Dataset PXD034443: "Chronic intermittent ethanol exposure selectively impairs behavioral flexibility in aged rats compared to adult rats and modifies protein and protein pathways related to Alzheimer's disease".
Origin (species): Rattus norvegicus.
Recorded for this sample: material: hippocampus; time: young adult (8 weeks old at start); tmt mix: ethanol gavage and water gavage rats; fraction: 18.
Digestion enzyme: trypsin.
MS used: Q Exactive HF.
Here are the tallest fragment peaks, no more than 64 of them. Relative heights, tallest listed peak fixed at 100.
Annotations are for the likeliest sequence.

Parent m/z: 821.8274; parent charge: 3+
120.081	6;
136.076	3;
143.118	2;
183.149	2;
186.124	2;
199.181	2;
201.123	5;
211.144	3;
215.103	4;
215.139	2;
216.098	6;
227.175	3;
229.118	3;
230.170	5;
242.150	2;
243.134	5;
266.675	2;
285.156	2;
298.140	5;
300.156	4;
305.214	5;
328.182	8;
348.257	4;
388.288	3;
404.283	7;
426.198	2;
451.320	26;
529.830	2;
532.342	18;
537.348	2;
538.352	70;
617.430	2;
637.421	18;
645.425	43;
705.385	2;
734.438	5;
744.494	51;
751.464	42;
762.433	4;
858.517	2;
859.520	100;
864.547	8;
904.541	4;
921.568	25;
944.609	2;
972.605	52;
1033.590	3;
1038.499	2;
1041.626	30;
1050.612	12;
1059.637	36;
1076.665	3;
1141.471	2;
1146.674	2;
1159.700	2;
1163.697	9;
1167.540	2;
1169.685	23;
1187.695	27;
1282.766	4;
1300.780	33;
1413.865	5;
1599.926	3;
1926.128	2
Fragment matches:
y1 +K(tmtpro)	451.320
y2 +S	538.352
y3 +V	637.421
y4 +N	751.464
y5 +I	864.547
y6 +G	921.568
y7 +E	1050.612
y8 +L	1163.697
b1 +(tmtpro)-V	404.283
b2 +Q	532.342
b3 +I	645.425
b4 +V	744.494
b5 +D	859.520
b6 +L	972.605
b7 +S	1059.637
b8 +Q	1187.695
b9 +I	1300.780
b10 +L	1413.865
b12 +EG	1599.926
b15 +INV	1926.128
y4-NH3	734.438
y6-NH3	904.541
y7-NH3	1033.590
y8-NH3	1146.674
b7-H2O	1041.626
b8-H2O	1169.685
b9-H2O	1282.766
a3	617.430
a6	944.609
a8	1159.700
IL-CO internal	199.181
LS internal	201.123
VD internal	215.103
LE-CO internal	215.139
SQ internal	216.098
IL internal	227.175
DL internal	229.118
QI internal	242.150
LE internal	243.134
GIN internal	285.156
LEG internal	300.156
intact tag	305.214
Possible identities:
1. (tmtpro)-VQIVDLSQILEGINVSK(tmtpro) | confident
PTMs: a TMTpro tag on the N-terminus and a TMTpro tag on K17; Chemical formula: C98[13C]14H193N23[15N]4O33; Calculated mass: 2462.4605 Da; Bond coverage: 16 of 16; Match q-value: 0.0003